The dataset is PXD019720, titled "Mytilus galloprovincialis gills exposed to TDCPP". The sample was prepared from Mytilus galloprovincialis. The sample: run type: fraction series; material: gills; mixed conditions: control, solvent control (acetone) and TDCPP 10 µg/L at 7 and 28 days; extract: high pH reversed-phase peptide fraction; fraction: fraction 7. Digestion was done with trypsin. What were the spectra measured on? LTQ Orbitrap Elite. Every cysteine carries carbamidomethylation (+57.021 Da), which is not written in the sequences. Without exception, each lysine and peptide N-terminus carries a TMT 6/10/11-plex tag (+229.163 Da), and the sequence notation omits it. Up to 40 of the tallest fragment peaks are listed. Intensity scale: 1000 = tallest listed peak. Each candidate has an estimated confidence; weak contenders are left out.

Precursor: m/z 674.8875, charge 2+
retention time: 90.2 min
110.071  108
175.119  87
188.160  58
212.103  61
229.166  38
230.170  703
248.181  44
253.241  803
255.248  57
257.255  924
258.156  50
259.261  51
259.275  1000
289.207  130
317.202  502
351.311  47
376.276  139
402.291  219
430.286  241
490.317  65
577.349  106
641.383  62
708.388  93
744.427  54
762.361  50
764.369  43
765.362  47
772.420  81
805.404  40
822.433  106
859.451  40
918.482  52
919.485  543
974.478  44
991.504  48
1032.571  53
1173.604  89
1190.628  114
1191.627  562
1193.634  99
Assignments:
376.28 y1+
490.32 y2+
577.35 y3+
708.39 y4+
822.43 y5+
919.49 y6+
1032.57 y7+
317.20 b1+
430.29 b2+
641.38 b4+
772.42 b5+
859.45 b6+
805.40 y5-NH3+
289.21 a1+
402.29 a2+
744.43 a5+
230.17 tag ion
Top candidate: SLPNMSNK (very strong)
Molecular formula: C52[13C]8H103N13[15N]2O17S
Error: +1.4 ppm
Share of listed intensity explained: 42%
Taxon: Mytilus galloprovincialis
Neutral mass: 1347.760 Da